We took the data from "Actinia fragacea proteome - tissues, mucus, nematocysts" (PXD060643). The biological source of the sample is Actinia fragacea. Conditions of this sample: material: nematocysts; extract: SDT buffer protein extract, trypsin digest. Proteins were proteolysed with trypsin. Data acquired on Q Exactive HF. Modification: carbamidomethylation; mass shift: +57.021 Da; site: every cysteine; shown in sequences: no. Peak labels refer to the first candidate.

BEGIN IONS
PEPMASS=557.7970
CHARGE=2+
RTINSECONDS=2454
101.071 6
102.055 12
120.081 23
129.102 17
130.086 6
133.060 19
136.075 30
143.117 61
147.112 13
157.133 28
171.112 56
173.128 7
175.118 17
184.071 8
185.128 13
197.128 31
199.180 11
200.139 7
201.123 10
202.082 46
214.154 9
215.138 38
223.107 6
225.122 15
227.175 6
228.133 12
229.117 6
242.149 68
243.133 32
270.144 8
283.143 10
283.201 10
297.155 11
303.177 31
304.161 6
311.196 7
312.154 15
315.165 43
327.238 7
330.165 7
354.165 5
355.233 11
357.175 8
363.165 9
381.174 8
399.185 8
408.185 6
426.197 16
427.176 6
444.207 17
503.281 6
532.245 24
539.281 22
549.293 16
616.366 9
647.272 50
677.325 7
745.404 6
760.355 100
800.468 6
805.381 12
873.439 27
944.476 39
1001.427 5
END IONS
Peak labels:
mz,ion
175.12,y1
303.18,y3
532.25,y5
647.27,y6
760.36,y7
873.44,y8
944.48,y9
171.11,b2
242.15,b3
355.23,b4
143.12,a2
214.15,a3
327.24,a4
157.13,internal IA-CO
185.13,internal IA
199.18,internal IL-CO
201.12,internal LD-CO
227.18,internal IL
229.12,internal LD
Top hit: GIAILDNDGAR (secure, 99%)
Modifications: none
Formula: C46H79N15O17
Calculated monoisotopic mass: 1113.5778 Da
Share of listed intensity explained: 48%
Protein match: Coatomer subunit zeta (LOC116293720, A0A6P8HWK7)
Observed mass: 1113.579 Da
Residues the ladder does not order: G1-I2, N7-D8, G9-A10